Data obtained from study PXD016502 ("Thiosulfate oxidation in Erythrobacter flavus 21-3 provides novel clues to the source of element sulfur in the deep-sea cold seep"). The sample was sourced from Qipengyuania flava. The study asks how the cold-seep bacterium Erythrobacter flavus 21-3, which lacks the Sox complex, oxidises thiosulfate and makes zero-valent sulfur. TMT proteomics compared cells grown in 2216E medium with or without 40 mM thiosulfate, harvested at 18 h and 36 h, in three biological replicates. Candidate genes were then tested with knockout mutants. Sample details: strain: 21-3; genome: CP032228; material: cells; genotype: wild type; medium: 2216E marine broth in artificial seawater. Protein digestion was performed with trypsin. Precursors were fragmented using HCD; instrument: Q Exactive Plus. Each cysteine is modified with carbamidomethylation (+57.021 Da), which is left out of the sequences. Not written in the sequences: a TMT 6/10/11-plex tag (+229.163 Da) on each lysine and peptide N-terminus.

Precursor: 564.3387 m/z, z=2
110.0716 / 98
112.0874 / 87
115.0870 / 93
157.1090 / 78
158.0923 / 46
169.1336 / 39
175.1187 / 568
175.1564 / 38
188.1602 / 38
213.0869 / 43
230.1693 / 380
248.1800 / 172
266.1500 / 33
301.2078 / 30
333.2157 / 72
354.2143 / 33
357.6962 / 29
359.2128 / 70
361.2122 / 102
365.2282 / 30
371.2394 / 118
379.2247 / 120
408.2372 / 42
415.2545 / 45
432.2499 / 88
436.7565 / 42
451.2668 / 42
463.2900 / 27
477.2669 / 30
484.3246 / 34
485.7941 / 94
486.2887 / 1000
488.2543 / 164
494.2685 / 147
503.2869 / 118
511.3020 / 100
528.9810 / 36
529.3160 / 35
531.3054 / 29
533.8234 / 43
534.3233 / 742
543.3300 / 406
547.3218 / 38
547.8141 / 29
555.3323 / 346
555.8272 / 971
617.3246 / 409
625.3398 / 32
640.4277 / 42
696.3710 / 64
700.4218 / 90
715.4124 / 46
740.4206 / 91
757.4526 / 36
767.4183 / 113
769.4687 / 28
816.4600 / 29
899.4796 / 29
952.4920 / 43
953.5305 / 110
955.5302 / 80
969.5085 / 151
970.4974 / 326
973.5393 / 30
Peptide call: EELRPVR
Confidence: good
Other possibilities: none close
Calculated monoisotopic mass: 1126.6661 Da
Error: -2.9 ppm
Intensity explained: 36%
Cleavages seen: 4 of 6
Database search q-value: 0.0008
Measured neutral mass: 1126.663 Da
Residues the ladder does not order: L3-R4, P5-V6
Matched peaks:
  112.0874 imm. R-NH3
  157.1090 y1-H2O
  158.0923 y1-NH3
  175.1187 y1
  230.1693 intact tag
  354.2143 y3-NH3
  359.2128 b1
  371.2394 y3
  379.2247 b4^2
  488.2543 b2
  555.3323 parent-H2O^2
  555.8272 parent-NH3^2
  640.4277 y5
  740.4206 b4-NH3
  757.4526 b4
  769.4687 y6